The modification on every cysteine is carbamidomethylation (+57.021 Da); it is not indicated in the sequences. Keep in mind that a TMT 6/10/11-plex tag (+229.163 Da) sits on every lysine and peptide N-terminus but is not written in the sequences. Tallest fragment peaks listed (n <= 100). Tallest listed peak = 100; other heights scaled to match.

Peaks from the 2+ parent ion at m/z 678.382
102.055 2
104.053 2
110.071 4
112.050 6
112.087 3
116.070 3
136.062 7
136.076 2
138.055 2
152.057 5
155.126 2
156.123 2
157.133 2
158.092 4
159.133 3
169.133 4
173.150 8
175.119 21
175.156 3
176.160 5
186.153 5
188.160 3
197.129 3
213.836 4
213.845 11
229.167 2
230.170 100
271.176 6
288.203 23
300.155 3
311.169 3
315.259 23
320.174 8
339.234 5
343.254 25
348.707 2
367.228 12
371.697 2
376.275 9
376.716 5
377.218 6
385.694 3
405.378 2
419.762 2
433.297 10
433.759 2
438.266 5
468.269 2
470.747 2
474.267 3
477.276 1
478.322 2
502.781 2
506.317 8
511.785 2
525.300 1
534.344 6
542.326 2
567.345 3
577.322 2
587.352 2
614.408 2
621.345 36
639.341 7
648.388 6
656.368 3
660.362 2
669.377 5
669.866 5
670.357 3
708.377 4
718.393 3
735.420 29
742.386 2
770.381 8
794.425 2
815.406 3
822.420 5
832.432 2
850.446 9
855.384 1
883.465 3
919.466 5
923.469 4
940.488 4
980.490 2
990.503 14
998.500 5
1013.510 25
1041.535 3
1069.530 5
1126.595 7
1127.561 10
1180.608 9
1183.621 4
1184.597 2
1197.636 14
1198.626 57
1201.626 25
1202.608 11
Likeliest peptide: IYDSNTGK
Chance of being right: 99%
Next best: none
Chemical formula: C54[13C]8H100N12[15N]2O19
Intensity explained: 42%
Bonds covered: 7 of 7
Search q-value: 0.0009
Residues the ladder does not order: none
Fragment matches: cleaved tag 230.170 | b3 621.345 | y5 735.420 | b1 343.254 | y7 1013.510 | a1 315.259 | y2 433.297 | y1 376.275 | y6 850.446 | b2 506.317 | y3 534.344 | y4 648.388 | precursor-H2O++ 669.377 | b5 822.420 | precursor-NH3++ 669.866 | b6 923.469 | b4 708.377 | y5-NH3 718.393 | imm(Y) 136.076 | a2 478.322 | b7 980.490 | y6-H2O 832.432 | a5 794.425

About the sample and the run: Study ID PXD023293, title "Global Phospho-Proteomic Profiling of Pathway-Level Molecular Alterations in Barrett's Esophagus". The analysed material came from Homo sapiens. Conditions of this sample: material: esophageal biopsy; multiplexed: Barrett's esophagus, paired adjacent normal and non-Barrett's control biopsies. The proteins were cleaved with trypsin. Recorded on Q Exactive HF-X. Fragments with a clear isotope pattern were recalculated as singly charged ions.